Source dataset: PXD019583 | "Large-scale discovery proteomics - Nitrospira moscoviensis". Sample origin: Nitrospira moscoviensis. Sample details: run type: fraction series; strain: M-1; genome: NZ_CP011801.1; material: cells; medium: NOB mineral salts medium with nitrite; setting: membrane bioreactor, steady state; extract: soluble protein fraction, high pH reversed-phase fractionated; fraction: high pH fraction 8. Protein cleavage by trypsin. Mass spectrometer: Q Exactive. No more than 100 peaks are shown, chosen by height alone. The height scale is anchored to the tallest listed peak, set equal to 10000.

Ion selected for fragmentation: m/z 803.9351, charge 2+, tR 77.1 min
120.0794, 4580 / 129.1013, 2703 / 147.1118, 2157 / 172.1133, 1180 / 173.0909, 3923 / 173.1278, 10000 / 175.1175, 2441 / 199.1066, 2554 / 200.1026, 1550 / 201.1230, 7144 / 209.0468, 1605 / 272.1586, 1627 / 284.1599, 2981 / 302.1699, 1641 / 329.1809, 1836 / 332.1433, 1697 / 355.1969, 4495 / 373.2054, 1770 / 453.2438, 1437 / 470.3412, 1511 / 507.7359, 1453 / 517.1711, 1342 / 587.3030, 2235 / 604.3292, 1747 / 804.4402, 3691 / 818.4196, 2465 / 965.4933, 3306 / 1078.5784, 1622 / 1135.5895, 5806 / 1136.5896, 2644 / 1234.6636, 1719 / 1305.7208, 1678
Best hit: TVTAVGLFVDQSELK - secure, 99%
Modified residues: none
Elemental formula: C72H119N17O24
Error: -3.6 ppm
Intensity explained: 77%
Protein's organism: Nitrospira moscoviensis
Fragment ions: 173.1278 is a2; 201.1230 is b2; 1135.5895 is y10; 120.0794 is F immonium; 355.1969 is b4-H2O; 173.0909 is TA internal; 965.4933 is y8; 284.1599 is b3-H2O; 129.1013 is y1-H2O; 1136.5896 is y10 isotope; 818.4196 is y7; 587.3030 is y5-NH3; 147.1118 is y1; 329.1809 is TAVG internal; 373.2054 is b4; 604.3292 is y5; 1234.6636 is y11; 1305.7208 is y12; 302.1699 is b3; 272.1586 is VTA internal; 1078.5784 is y9